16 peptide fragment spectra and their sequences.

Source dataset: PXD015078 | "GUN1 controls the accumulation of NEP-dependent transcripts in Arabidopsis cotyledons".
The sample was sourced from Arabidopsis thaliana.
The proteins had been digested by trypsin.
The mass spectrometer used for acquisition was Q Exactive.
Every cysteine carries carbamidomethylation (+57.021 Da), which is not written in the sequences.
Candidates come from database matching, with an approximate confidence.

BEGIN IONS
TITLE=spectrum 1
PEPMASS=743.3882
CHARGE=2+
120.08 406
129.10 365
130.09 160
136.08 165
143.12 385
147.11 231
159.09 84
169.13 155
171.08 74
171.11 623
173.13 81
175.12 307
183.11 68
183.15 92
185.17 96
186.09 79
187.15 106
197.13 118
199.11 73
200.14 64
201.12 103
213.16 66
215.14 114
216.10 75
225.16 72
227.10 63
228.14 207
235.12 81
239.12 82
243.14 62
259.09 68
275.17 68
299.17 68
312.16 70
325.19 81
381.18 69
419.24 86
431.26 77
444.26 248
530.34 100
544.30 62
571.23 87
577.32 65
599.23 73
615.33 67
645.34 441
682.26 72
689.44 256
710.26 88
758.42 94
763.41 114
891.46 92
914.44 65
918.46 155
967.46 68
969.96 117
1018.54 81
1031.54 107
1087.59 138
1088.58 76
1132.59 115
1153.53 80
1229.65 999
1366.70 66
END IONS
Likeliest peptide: (-17.03)-QVTSPVQWETTVK (90%)
Mods: cyclisation to pyroglutamate on the N-terminus | Matched intensity: 17%
Marked peaks: {"129.10": "y1-H2O", "147.11": "y1", "130.09": "y1-NH3", "1087.59": "y9", "763.41": "y6", "891.46": "y7", "159.09": "immonium W", "312.16": "b3", "381.18": "b4-H2O", "183.11": "a2", "577.32": "y5", "544.30": "y9++"}

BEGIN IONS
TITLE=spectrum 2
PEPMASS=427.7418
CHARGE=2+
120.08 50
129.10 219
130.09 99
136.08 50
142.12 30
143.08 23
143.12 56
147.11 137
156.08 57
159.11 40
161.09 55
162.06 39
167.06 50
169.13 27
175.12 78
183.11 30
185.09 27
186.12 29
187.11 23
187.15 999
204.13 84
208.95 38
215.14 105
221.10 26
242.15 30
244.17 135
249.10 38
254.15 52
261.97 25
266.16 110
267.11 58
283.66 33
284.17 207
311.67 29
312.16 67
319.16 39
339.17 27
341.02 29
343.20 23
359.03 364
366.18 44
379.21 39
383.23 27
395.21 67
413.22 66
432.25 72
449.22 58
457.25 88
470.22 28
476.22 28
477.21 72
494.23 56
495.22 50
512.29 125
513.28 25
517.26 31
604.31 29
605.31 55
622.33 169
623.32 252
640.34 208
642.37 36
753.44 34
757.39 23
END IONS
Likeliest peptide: TLQVEHK (99%)
Mods: none | Matched intensity: 57%
Marked peaks: {"187.15": "a2", "623.32": "y5-NH3", "129.10": "y1-H2O", "640.34": "y5", "284.17": "y2", "622.33": "y5-H2O", "147.11": "y1", "512.29": "y4", "266.16": "y2-H2O", "215.14": "b2", "130.09": "y1-NH3", "395.21": "y3-H2O", "312.16": "y5-NH3++", "413.22": "y3", "267.11": "int. EH", "366.18": "int. VEH", "249.10": "int. EH-H2O", "242.15": "int. LQ", "311.67": "y5-H2O++", "343.20": "b3"}

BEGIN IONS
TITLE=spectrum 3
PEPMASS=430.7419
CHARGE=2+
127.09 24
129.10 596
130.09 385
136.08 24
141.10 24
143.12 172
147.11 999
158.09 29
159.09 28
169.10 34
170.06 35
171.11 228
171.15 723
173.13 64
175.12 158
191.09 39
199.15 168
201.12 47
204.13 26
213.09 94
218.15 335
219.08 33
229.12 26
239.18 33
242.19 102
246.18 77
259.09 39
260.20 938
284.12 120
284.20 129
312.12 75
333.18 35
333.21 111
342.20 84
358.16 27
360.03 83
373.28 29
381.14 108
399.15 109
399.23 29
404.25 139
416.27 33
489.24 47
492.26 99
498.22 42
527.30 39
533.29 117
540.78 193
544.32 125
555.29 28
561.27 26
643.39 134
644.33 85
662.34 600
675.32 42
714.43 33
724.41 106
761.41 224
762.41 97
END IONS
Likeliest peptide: VVEEASVK (99%)
Mods: none | Matched intensity: 51%
Marked peaks: {"147.11": "y1", "171.15": "a2", "662.34": "y6", "129.10": "y1-H2O", "130.09": "y1-NH3", "761.41": "y7", "199.15": "b2", "404.25": "y4", "533.29": "y5", "333.21": "y3", "644.33": "y6-H2O", "246.18": "y2", "201.12": "int. VE-CO", "259.09": "int. EE", "358.16": "int. VEE", "229.12": "int. VE"}

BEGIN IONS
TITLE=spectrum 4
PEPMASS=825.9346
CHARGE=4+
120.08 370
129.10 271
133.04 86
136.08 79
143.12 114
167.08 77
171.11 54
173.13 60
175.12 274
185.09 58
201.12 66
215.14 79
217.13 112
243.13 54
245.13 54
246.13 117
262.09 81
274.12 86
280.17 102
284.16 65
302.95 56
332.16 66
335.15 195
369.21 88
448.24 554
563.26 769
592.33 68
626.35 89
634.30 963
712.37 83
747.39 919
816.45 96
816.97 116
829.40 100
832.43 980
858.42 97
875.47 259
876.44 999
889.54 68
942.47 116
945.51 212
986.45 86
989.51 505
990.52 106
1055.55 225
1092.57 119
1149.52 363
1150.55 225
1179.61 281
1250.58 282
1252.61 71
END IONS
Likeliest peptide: VAPSLAAGCTAILKPSELASLTCLELADICR (90%)
Mods: only the fixed ones | Matched intensity: 58%
Marked peaks: {"876.44": "y7", "634.30": "y5", "747.39": "y6", "563.26": "y4", "448.24": "y3", "989.51": "y8", "1250.58": "y10", "175.12": "y1", "335.15": "y2", "246.13": "int. CL-CO", "143.12": "a2", "858.42": "y7-H2O", "369.21": "int. APSL", "274.12": "int. CL", "133.04": "immonium C(cam)", "262.09": "int. CT", "215.14": "int. LT", "167.08": "int. PS-H2O", "201.12": "int. SL", "173.13": "int. SL-CO", "185.09": "int. PS", "243.13": "int. EL", "171.11": "b2"}

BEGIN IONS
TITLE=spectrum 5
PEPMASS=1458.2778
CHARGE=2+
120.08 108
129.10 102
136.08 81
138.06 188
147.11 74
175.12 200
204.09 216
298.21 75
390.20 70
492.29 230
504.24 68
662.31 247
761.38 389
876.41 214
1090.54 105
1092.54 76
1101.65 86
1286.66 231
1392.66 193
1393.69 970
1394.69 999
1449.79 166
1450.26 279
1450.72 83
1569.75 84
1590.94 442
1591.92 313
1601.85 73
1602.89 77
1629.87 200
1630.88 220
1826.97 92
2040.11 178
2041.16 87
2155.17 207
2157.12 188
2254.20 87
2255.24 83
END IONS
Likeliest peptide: LALYSALGGVRPSACLPVTIDVGTNNEK (90%)
Mods: only the fixed ones | Matched intensity: 35%
Marked peaks: {"761.38": "y7", "662.31": "y6", "1286.66": "y12", "1630.88": "b16 M+1", "876.41": "y8", "2155.17": "b21", "1629.87": "b16", "2040.11": "b20", "1090.54": "y10", "129.10": "y1-H2O", "2254.20": "b22", "1101.65": "b11", "136.08": "immonium Y", "1092.54": "y21++", "298.21": "b3", "147.11": "y1", "390.20": "y3", "504.24": "y4"}

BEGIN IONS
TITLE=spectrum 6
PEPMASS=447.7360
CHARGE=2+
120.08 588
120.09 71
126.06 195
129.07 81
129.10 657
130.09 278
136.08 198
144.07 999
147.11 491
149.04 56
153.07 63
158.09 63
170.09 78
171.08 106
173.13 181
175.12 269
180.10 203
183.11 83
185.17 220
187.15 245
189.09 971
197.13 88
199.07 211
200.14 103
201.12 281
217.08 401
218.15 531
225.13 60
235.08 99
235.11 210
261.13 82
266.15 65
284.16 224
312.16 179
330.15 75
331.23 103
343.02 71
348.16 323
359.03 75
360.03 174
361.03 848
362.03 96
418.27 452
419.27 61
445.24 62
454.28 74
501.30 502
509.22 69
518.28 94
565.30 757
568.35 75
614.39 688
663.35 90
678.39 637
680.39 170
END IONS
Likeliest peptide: DTLM(+15.99)SIAK (99%)
Mods: oxidation on M4 | Matched intensity: 54%
Marked peaks: {"189.09": "a2", "565.30": "y5", "614.39": "y6-CH4SO", "129.10": "y1-H2O", "678.39": "y6", "218.15": "y2", "501.30": "y5-CH4SO", "147.11": "y1", "418.27": "y4", "217.08": "b2", "348.16": "int. LM(+15.99)S", "201.12": "y2-NH3", "130.09": "y1-NH3", "199.07": "b2-H2O", "312.16": "b3-H2O", "331.23": "y3", "200.14": "y2-H2O", "330.15": "int. LM(+15.99)S-H2O"}

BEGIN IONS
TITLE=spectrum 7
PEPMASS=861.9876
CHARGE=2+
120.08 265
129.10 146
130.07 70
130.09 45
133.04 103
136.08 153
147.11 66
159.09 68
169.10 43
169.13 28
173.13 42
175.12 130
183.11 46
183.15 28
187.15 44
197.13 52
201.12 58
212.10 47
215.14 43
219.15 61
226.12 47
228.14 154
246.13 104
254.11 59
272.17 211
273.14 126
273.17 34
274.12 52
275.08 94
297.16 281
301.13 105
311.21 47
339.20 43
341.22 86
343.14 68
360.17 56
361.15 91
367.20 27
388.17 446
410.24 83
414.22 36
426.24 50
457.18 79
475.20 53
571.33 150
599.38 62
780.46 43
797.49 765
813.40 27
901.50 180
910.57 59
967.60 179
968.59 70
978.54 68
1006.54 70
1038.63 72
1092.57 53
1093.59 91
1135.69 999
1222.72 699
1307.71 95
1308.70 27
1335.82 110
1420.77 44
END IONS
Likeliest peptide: INCISPAGIPTPLTLR (99%)
Mods: only the fixed ones | Matched intensity: 60%
Marked peaks: {"1135.69": "y11", "797.49": "y7", "1222.72": "y12", "388.17": "b3", "967.60": "y9", "228.14": "b2", "175.12": "y1", "1335.82": "y13", "246.13": "int. CI-CO", "133.04": "immonium C(cam)", "275.08": "int. NC", "361.15": "int. CIS", "1038.63": "y10", "343.14": "int. CIS-H2O", "910.57": "y8", "201.12": "int. IS", "360.17": "a3", "197.13": "int. LT-H2O", "274.12": "int. CI", "226.12": "int. PAG", "183.11": "int. IS-H2O", "187.15": "int. LT-CO", "215.14": "int. LT", "339.20": "int. PAGI", "780.46": "y7-NH3", "169.10": "int. PA", "173.13": "int. IS-CO", "813.40": "b8"}

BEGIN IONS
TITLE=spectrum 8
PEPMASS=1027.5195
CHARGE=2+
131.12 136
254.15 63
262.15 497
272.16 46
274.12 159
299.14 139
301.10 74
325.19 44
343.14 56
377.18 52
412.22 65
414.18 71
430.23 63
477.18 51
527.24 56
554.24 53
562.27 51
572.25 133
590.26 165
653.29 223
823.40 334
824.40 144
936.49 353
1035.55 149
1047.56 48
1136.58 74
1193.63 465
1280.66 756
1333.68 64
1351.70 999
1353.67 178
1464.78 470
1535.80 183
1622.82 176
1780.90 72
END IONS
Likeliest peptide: LCSASAIASGTVLGLFEDSR (99%)
Mods: only the fixed ones | Matched intensity: 84%
Marked peaks: {"1351.70": "y13", "1280.66": "y12", "262.15": "y2", "1464.78": "y14", "1193.63": "y11", "936.49": "y8", "823.40": "y7", "653.29": "y5", "1535.80": "y15", "1622.82": "y16", "590.26": "b6", "274.12": "b2", "1035.55": "y9", "572.25": "b6-H2O", "1136.58": "y10", "1780.90": "y18", "414.18": "b4-H2O", "1333.68": "y13-H2O", "254.15": "int. SAI-H2O", "343.14": "b3-H2O", "377.18": "y3", "562.27": "a6", "272.16": "int. SAI"}

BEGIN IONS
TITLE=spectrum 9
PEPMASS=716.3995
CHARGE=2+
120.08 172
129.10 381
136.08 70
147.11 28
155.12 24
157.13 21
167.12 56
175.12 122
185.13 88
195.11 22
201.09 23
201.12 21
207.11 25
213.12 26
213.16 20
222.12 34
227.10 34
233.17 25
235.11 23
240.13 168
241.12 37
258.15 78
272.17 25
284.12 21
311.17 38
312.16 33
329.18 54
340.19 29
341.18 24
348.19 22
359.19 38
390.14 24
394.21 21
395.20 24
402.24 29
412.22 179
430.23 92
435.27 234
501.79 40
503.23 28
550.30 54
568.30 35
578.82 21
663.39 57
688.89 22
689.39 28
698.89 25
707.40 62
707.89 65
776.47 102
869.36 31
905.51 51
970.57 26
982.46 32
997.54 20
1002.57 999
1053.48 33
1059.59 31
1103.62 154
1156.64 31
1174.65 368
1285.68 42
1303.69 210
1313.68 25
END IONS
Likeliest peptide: KEATPELLDFIR (99%)
Mods: none | Matched intensity: 72%
Marked peaks: {"1002.57": "y8", "1174.65": "y10", "435.27": "y3", "1303.69": "y11", "412.22": "b4-H2O", "120.08": "immonium F", "240.13": "b2-H2O", "1103.62": "y9", "175.12": "y1", "776.47": "y6", "430.23": "b4", "258.15": "b2", "707.89": "prec-NH3++", "707.40": "prec-H2O++", "663.39": "y5", "550.30": "y4", "329.18": "b3", "905.51": "y7", "1285.68": "y11-H2O", "501.79": "y8++", "311.17": "b3-H2O", "568.30": "int. PELLD", "227.10": "int. PE", "312.16": "b3-NH3", "1156.64": "y10-H2O", "402.24": "a4", "340.19": "int. PEL", "201.09": "int. EA", "578.82": "y10-H2O++"}

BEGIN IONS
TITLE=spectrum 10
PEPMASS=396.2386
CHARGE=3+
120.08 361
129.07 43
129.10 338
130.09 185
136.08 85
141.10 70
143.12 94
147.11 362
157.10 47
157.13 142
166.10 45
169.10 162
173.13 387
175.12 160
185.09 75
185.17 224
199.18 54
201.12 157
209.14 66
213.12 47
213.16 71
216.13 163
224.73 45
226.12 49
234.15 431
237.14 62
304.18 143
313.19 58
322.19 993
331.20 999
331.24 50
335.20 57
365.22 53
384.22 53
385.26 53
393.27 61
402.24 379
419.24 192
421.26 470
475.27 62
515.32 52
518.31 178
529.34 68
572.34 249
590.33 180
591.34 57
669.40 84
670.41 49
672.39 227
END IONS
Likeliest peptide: ALHVPPGLAPSK (99%)
Mods: none | Matched intensity: 71%
Marked peaks: {"331.20": "y3", "322.19": "b3", "421.26": "b4", "234.15": "y2", "402.24": "y4", "147.11": "y1", "129.10": "y1-H2O", "572.34": "y6", "672.39": "b7", "130.09": "y1-NH3", "518.31": "b5", "216.13": "y2-H2O", "169.10": "int. AP", "304.18": "b3-H2O", "157.13": "a2", "669.40": "y7", "185.09": "int. PS", "141.10": "int. AP-CO", "209.14": "int. HV-CO", "237.14": "int. HV", "313.19": "y3-H2O", "335.20": "y7++", "365.22": "int. PPGL", "384.22": "y4-H2O", "515.32": "y5", "157.10": "y3-H2O++", "166.10": "y3++"}

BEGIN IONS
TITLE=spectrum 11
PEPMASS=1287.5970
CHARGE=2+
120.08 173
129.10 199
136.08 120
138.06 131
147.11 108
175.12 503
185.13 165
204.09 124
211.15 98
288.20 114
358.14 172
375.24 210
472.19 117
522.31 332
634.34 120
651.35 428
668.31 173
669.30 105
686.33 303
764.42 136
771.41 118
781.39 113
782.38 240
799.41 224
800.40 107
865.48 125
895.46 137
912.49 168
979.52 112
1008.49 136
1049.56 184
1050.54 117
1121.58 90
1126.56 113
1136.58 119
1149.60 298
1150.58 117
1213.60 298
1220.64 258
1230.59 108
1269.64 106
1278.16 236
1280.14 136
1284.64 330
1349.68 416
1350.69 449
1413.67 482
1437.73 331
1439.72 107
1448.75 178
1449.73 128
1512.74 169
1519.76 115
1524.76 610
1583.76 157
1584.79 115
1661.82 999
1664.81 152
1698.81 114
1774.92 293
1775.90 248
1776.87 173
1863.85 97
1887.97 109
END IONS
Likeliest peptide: LAEEGFDNDAVEASM(+15.99)NTIEFSLR (99%)
Mods: oxidation on M15 | Matched intensity: 42%
Marked peaks: {"175.12": "y1", "1413.67": "y12", "1350.69": "y12-CH4SO M+1", "651.35": "y5", "1349.68": "y12-CH4SO", "522.31": "y4", "1284.64": "y11", "1149.60": "y10-CH4SO", "1213.60": "y10", "1220.64": "y11-CH4SO", "375.24": "y3", "1448.75": "y13-CH4SO", "120.08": "immonium F", "1512.74": "y13", "185.13": "b2", "1583.76": "y14", "764.42": "y6", "865.48": "y7", "288.20": "y2", "1698.81": "y15", "1126.56": "y9", "979.52": "y8"}

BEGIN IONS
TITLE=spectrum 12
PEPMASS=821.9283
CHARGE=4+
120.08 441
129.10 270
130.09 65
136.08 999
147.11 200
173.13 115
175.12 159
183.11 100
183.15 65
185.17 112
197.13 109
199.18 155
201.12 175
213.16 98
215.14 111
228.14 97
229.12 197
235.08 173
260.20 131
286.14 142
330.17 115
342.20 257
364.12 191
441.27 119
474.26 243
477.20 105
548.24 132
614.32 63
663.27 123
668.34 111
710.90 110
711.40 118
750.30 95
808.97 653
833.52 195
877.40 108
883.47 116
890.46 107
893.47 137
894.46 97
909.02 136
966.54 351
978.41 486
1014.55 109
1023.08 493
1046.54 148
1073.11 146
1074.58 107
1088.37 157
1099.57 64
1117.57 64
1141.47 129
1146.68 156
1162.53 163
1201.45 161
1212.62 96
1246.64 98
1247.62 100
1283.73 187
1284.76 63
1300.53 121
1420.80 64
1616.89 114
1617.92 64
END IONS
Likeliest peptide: M(+15.99)SELADSLDYVIDTVPVHHALEPYLSLLK (99%)
Mods: oxidation on M1 | Matched intensity: 62%
Marked peaks: {"136.08": "immonium Y", "808.97": "y14++", "1023.08": "y18++", "978.41": "b9", "966.54": "y17++", "129.10": "y1-H2O", "147.11": "y1", "229.12": "int. LD", "833.52": "y7", "364.12": "b3", "1283.73": "y11", "201.12": "int. SL", "235.08": "b2", "1146.68": "y10", "1046.54": "y28+++", "909.02": "y16++", "548.24": "b5", "260.20": "y2", "1141.47": "b10", "663.27": "b6", "173.13": "int. SL-CO", "330.17": "int. SEL", "185.17": "int. VI-CO", "710.90": "y12++", "197.13": "int. VP", "1014.55": "y18-NH3++", "477.20": "b4", "183.11": "int. SL-H2O", "213.16": "int. VI", "750.30": "b7", "130.09": "y1-NH3", "1420.80": "y12"}

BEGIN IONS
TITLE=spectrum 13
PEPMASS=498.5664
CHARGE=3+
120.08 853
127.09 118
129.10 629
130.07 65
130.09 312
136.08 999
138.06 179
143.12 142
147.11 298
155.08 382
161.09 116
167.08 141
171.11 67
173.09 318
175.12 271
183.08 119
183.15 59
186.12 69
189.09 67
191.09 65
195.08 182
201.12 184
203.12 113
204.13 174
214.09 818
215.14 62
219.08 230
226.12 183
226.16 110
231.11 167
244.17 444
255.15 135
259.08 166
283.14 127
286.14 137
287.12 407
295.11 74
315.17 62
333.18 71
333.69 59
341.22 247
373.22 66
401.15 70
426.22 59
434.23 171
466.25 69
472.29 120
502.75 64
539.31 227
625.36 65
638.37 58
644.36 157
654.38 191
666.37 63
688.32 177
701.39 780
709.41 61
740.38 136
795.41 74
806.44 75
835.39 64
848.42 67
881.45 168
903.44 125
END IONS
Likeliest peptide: EAAM(+15.99)ATYDKPIHM (90%)
Mods: oxidation on M4 | Matched intensity: 18%
Marked peaks: {"136.08": "immonium Y", "287.12": "y2", "173.09": "a2", "740.38": "y6", "903.44": "y7", "183.08": "b2-H2O", "401.15": "b4-H2O", "625.36": "y5", "502.75": "y8++"}

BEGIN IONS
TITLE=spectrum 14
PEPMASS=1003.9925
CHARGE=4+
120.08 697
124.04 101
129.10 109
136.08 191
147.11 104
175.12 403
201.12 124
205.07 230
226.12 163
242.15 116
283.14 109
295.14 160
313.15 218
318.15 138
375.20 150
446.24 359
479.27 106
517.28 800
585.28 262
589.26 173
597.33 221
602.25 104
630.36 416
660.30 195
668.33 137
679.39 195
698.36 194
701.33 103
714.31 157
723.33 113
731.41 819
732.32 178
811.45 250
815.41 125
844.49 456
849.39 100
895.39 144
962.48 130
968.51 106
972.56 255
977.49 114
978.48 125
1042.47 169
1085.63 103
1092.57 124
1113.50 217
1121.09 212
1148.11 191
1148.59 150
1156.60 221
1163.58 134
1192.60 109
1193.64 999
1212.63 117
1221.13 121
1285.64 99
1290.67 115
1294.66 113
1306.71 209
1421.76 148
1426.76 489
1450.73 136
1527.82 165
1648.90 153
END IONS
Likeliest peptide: GM(+15.99)LEEGVYFAPSQFEAGFTSLAHTPEDIQLTIAAAER (99%)
Mods: oxidation on M2 | Matched intensity: 66%
Marked peaks: {"731.41": "y7", "517.28": "y5", "120.08": "immonium F", "1426.76": "y13", "844.49": "y8", "630.36": "y6", "175.12": "y1", "446.24": "y4", "972.56": "y9", "205.07": "b2", "1156.60": "y22++", "313.15": "int. PSQ", "1113.50": "b10", "1121.09": "y21++", "660.30": "int. PSQFEA", "136.08": "immonium Y", "1148.11": "y22-NH3++", "732.32": "b7", "589.26": "int. PSQFE", "1042.47": "b9", "1527.82": "y14", "295.14": "int. PSQ-H2O", "714.31": "b7-H2O", "375.20": "y3", "895.39": "b8", "318.15": "b3", "668.33": "b7-CH4SO", "1450.73": "y27++", "201.12": "int. SL", "1092.57": "y20++", "1221.13": "y23++", "1212.63": "y23-NH3++", "242.15": "int. IQ", "1294.66": "y24++", "968.51": "y18++", "1085.63": "y10", "1285.64": "y24-H2O++"}

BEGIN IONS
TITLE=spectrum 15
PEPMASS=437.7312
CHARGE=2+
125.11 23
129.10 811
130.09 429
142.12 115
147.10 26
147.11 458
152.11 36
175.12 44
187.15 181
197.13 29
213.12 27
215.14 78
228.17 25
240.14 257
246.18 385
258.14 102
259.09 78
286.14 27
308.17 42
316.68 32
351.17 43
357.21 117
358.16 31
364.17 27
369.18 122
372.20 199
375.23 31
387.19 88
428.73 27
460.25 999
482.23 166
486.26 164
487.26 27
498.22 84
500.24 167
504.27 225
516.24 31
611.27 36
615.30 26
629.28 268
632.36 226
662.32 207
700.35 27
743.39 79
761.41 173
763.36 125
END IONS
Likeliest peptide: (+42.01)-AEKEEVK (99%)
Mods: acetylation on the N-terminus | Matched intensity: 68%
Marked peaks: {"129.10": "y1-H2O", "147.11": "y1", "130.09": "y1-NH3", "246.18": "y2", "629.28": "b5", "240.14": "int. EK-H2O", "632.36": "y5", "504.27": "y4", "372.20": "y6-H2O++", "761.41": "y6", "500.24": "b4", "482.23": "b4-H2O", "486.26": "y4-H2O", "369.18": "int. EKE-H2O", "357.21": "y3-H2O", "258.14": "int. EK", "387.19": "int. EKE", "743.39": "y6-H2O", "259.09": "int. EE", "308.17": "y5-NH3++", "611.27": "b5-H2O", "316.68": "y5++", "375.23": "y3", "358.16": "int. EEV", "428.73": "prec-H2O++", "228.17": "y2-H2O"}

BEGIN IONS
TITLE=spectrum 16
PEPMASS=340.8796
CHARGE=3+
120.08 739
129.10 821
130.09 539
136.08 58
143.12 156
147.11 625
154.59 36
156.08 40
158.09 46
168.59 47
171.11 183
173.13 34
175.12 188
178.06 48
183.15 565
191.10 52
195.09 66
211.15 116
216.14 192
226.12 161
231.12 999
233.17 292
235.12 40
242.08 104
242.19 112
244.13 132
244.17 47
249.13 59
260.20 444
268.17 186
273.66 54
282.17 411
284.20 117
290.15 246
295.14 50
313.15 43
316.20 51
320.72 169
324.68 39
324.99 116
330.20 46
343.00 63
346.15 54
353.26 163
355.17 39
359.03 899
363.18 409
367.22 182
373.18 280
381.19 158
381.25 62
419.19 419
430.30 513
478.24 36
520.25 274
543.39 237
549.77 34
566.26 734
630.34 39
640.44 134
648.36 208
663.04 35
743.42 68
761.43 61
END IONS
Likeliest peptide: DKHPIGILK (99%)
Mods: none | Matched intensity: 39%
Marked peaks: {"129.10": "y1-H2O", "147.11": "y1", "130.09": "y1-NH3", "430.30": "y4", "260.20": "y2", "363.18": "b3-H2O", "543.39": "y5", "648.36": "b6", "268.17": "int. PIG", "320.72": "y6++", "226.12": "b2-H2O", "381.19": "b3", "640.44": "y6", "244.13": "b2", "284.20": "int. IGI", "242.19": "y2-H2O", "743.42": "b7-H2O", "381.25": "int. PIGI", "761.43": "b7", "191.10": "b3++", "630.34": "b6-H2O", "324.68": "b6++", "478.24": "b4"}